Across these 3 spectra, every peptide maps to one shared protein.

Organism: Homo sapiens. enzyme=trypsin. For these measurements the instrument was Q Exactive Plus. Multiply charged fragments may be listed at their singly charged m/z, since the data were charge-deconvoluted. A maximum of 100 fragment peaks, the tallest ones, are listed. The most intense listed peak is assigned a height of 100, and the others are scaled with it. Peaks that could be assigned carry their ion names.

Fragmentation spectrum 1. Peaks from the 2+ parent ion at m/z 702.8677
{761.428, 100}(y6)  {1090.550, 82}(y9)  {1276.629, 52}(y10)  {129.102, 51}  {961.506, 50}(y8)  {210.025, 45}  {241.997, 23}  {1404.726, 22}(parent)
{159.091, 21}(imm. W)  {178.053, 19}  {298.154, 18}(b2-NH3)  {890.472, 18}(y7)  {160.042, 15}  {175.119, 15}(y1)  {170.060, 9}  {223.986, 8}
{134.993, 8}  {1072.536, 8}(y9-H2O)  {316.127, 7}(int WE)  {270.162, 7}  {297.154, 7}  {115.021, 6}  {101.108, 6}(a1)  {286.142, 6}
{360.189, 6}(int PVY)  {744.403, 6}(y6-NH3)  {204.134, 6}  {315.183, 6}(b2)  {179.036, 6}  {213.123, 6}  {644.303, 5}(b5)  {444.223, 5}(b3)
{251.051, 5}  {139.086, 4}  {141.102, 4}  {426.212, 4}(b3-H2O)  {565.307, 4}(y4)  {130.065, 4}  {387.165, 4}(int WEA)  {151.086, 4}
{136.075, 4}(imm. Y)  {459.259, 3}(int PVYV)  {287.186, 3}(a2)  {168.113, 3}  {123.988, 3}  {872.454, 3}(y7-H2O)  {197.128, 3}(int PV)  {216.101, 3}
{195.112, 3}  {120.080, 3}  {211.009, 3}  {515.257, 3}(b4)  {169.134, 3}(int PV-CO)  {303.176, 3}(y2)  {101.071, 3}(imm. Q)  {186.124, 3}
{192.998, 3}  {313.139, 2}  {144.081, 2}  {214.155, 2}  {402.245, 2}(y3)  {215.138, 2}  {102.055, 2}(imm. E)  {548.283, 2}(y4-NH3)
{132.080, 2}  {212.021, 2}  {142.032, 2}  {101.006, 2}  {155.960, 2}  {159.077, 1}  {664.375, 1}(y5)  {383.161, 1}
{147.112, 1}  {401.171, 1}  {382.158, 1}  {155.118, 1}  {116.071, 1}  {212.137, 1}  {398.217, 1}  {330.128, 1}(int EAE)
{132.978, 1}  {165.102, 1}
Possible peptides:
  KWEAEPVYVQR - firm, 99%

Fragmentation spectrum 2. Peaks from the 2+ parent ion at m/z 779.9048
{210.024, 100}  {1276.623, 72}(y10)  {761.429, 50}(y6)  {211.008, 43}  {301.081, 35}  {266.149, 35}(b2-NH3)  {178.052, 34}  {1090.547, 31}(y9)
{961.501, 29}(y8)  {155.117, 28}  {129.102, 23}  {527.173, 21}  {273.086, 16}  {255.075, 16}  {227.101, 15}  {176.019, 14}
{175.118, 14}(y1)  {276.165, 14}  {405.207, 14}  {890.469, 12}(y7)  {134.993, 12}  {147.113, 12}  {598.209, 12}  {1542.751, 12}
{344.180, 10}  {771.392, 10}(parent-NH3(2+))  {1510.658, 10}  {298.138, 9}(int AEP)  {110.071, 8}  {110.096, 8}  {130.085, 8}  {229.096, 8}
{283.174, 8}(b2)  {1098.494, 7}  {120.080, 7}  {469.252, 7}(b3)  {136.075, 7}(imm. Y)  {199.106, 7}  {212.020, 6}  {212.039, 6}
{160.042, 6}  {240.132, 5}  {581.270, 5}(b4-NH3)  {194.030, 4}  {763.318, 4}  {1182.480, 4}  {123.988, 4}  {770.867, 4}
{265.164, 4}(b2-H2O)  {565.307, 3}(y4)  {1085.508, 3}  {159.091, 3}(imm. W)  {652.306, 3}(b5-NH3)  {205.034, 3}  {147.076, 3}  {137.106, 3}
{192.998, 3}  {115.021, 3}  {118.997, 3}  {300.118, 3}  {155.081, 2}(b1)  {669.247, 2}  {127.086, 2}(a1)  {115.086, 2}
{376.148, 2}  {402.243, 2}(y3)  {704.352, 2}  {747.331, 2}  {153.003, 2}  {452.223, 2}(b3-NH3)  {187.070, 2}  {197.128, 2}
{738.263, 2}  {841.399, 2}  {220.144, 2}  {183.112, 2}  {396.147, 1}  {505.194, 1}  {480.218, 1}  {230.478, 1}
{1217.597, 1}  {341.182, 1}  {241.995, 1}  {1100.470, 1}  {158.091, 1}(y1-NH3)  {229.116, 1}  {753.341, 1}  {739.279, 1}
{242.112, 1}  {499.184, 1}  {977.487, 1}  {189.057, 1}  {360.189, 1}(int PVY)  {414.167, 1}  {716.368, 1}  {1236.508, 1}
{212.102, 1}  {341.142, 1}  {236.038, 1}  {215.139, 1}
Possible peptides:
  (+26)-QKWEAEPVYVQR - good, 85%

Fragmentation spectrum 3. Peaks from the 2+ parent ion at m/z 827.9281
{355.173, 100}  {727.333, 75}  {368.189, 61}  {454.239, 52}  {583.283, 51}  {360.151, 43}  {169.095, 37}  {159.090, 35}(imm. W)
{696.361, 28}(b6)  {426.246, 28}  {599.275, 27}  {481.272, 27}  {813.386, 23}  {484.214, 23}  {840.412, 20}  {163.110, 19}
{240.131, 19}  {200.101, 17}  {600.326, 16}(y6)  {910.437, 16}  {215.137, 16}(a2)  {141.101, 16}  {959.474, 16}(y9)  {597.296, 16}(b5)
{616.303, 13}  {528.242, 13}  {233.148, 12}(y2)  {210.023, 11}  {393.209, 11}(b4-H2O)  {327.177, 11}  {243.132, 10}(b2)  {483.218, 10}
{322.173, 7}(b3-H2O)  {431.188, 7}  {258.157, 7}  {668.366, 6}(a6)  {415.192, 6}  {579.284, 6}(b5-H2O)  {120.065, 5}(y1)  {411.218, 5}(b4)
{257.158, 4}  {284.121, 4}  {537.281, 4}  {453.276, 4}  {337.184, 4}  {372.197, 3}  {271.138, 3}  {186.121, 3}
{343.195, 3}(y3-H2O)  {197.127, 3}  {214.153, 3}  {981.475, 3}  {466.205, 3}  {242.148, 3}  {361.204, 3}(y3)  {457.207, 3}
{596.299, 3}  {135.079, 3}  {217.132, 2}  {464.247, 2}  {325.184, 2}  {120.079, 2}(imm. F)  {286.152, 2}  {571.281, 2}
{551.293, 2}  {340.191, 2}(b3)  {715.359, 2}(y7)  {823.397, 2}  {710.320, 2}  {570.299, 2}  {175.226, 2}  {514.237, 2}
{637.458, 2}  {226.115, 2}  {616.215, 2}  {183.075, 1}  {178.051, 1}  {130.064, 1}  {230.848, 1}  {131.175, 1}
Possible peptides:
  EIPAWVPFDPAAQIT - firm, 99%

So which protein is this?
Zinc-alpha-2-glycoprotein (AZGP1, P25311).

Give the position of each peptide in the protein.
EIPAWVPFDPAAQIT (150-164), QKWEAEPVYVQR (166-177), KWEAEPVYVQR (167-177).

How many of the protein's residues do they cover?
27 of the 298 residues, or 9%.